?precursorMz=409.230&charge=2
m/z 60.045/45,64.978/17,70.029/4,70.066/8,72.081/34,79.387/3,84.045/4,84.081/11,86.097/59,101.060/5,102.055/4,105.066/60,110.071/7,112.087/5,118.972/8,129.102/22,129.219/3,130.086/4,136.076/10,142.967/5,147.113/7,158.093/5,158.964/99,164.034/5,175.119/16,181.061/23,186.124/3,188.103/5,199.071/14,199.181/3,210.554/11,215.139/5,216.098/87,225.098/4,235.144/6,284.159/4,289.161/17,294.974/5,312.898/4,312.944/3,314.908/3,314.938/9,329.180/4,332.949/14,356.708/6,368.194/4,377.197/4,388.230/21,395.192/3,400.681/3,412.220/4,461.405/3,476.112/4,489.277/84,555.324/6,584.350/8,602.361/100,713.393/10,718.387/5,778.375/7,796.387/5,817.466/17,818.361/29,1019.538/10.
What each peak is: 175.119 (y1); 289.161 (y3); 388.230 (y4); 489.277 (y5); 602.361 (y6); 216.098 (b2); 329.180 (b3); 158.093 (y1-NH3); 584.350 (y6-H2O); 713.393 (y7-NH3); 356.708 (y7-H2O++); 199.071 (b2-NH3); 412.220 (b4-H2O); 60.045 (a1); 188.103 (a2); 215.139 (int(LT)); 72.081 (immonium V); 84.045 (immonium Q-NH3); 86.097 (immonium L/I); 112.087 (immonium R-NH3)
Best hit: SQLTVGGR (99%)
Modified residues: none
Matched intensity: 53%
From protein: Succinyl-CoA ligase (ADP-forming) beta subunit (sucC, A0A060HDX2)
Position in protein: 51-58
Protein's organism: Nitrososphaera viennensis
Neutral mass: 816.445 Da
Residues the ladder does not order: S1-Q2

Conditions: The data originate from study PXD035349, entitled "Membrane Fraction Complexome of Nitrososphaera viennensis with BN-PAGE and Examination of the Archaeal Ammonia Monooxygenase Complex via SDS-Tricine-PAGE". The sample material stems from Nitrososphaera viennensis EN76. Sample conditions: strain: EN76; material: membrane fraction; medium: freshwater medium with ammonium chloride and pyruvate; setting: continuous bioreactor culture; extract: n-dodecyl-beta-D-maltoside solubilised membrane proteins, gel bands. The protein sample was treated with trypsin for digestion. Measured on Q Exactive HF. Charge deconvolution was applied to those fragments whose charge was readable.